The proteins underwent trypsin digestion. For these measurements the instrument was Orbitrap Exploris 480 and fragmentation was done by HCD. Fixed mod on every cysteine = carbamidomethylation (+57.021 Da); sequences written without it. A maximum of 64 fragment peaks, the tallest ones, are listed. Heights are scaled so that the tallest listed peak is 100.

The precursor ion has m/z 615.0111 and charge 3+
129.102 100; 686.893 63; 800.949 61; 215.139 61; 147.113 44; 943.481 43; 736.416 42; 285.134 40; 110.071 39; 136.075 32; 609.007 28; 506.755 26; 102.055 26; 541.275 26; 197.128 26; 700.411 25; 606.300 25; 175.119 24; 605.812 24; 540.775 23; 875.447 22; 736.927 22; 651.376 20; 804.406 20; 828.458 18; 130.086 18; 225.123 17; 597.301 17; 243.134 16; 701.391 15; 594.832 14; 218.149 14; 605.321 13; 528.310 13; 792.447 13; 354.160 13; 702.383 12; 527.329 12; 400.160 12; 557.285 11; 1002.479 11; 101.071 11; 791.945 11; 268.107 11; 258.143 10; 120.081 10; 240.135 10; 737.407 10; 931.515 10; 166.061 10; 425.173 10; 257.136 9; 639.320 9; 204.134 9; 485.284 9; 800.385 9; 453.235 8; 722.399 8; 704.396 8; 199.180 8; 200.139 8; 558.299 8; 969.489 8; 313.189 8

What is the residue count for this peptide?
16 residues long.

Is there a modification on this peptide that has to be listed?
No modification to report.

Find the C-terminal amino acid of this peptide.
Lysine, i.e. K.

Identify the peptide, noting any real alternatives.
1) EIEVAIEKTKAEQVQK [0.99]

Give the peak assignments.
147.113 = y1, 702.383 = y6, 931.515 = y8, 594.832 = y10²⁺, 651.376 = y11²⁺, 686.893 = y12²⁺, 800.949 = y14²⁺, 243.134 = b2, 129.102 = y1-H2O, 130.086 = y1-NH3, 258.143 = y2-NH3, 791.945 = y14-H2O²⁺, 225.123 = b2-H2O, 453.235 = b4-H2O, 102.055 = a1, 215.139 = a2, 609.007 = precursor-H2O³⁺, 101.071 = imm(Q), 792.447 = y14-H2O²⁺ M+1

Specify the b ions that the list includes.
b2.